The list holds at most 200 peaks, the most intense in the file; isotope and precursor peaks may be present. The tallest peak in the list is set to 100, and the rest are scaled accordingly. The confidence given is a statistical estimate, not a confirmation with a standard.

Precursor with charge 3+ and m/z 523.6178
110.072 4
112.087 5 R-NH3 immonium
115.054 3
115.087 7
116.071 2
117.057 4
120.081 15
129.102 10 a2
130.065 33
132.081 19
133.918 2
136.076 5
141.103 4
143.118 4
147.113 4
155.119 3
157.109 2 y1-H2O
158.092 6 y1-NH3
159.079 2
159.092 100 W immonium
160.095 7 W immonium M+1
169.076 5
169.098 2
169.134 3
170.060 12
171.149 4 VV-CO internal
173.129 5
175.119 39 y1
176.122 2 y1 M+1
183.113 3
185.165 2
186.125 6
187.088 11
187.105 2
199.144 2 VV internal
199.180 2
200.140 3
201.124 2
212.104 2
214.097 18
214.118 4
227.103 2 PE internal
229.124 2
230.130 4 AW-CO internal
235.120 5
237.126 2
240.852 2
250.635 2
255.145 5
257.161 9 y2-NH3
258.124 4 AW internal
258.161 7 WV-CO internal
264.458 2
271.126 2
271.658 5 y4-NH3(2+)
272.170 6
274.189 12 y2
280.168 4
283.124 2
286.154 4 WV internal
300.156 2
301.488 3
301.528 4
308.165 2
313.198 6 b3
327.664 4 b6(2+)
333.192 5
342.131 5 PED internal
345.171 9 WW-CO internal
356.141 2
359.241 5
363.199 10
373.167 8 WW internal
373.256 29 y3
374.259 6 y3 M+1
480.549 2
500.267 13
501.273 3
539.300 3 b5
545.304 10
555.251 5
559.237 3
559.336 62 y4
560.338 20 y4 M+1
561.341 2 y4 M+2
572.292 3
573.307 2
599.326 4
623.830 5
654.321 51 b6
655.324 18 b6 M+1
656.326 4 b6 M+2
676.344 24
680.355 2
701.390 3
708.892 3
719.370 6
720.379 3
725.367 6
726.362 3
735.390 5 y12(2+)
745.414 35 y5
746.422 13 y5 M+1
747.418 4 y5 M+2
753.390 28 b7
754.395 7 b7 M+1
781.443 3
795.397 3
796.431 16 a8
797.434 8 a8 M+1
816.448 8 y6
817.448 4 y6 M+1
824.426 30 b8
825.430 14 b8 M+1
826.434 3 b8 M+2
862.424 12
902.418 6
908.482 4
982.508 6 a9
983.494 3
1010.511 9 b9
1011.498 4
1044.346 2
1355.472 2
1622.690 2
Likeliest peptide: VGRPEDVAWWVVR (0.99)
Modified residues: none
Elemental formula: C73H109N21O18
Precursor mass error: +3.6 ppm
Cleavages seen: 10 of 12
From protein: Daunorubicin-doxorubicin polyketide synthase (dnrH, Q54810)
Species: Streptomyces peucetius
Neutral mass: 1567.832 Da
Order not fixed by the main ion series: G2-R3, P4-E5

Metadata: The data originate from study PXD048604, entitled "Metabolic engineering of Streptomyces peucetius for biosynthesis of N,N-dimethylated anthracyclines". In terms of species, the sample is from Streptomyces peucetius subsp. caesius. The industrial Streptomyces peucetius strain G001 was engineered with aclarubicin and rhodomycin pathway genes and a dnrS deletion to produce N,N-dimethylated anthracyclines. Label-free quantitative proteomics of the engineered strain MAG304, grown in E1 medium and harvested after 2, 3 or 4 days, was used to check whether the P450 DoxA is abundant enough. Peptides were produced with trypsin as the protease. Recorded with HCD fragmentation (instrument: Q Exactive HF).